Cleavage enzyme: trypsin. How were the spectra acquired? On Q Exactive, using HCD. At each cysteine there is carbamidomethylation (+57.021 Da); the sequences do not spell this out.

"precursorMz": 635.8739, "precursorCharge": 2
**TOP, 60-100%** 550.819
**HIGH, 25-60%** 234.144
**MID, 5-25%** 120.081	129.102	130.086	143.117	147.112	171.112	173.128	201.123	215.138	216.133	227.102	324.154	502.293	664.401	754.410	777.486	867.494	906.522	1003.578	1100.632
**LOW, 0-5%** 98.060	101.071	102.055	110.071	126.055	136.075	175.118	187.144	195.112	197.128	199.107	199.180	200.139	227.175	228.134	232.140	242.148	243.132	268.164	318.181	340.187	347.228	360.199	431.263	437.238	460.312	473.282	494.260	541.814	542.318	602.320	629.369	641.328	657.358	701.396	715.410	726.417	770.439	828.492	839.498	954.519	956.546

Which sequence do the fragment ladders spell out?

Since the precursor at m/z 635.8739 has charge 2+, its neutral mass is 1269.733 Da.

We read the y series from the C-terminus, starting from water plus a proton (19.018):
y1 147.112: +128.094 = K
y2 234.144: +87.032 = S
y3 347.228: +113.084 = L/I
y4 460.312: +113.084 = L/I
y6 664.401: +204.089 = a gap that fits F + G (order open)
y7 777.486: +113.085 = L/I
y8 906.522: +129.036 = E
y9 1003.578: +97.056 = P
y10 1100.632: +97.054 = P
Difference between MH+ and the last y ion: 170.11 = a gap that fits A + V, or G + L/I (order open)

Starting from a proton (1.007), the b series reads from the N-terminus:
b2 171.112: +170.105 = a gap that fits A + V, or G + L/I (order open)
b3 268.164: +97.052 = P
b5 494.260: +226.096 = a gap that fits E + P (order open)

Result: [gap 170.105]PPEL[gap 204.089]LLSK, incomplete where a mass is shown. Leu and Ile weigh the same, so both are written L.

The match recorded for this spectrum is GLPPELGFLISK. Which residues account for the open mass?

GL weighs 170.106, for the gap of 170.105.
GF weighs 204.090, for the gap of 204.089.
Whole peptide: calculated 1269.733 Da, measured 1269.733.

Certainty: 0.99
Marked peaks: imm(E) 102.055 | imm(F) 120.081 | y1-H2O 129.102 | y1-NH3 130.086 | a2 143.117 | y1 147.112 | b2 171.112 | int IS-CO 173.128 | int PP 195.112 | int PE-CO 199.107 | int LI-CO 199.180 | int IS 201.123 | int EL-CO 215.138 | y2-H2O 216.133 | int PE 227.102 | int LI 227.175 | y2 234.144 | int EL 243.132 | b3 268.164 | int LGF 318.181 | int PPE 324.154 | int PEL 340.187 | y3 347.228 | int LGFL 431.263 | int LPPE 437.238 | y4 460.312 | b5 494.260 | y9++ 502.293 | y10-H2O++ 541.814 | y10-H2O++ M+1 542.318 | y10++ 550.819 | int PPELGF 641.328 | int PELGFL 657.358 | y6 664.401 | y7 777.486 | y8 906.522 | y9 1003.578 | y10 1100.632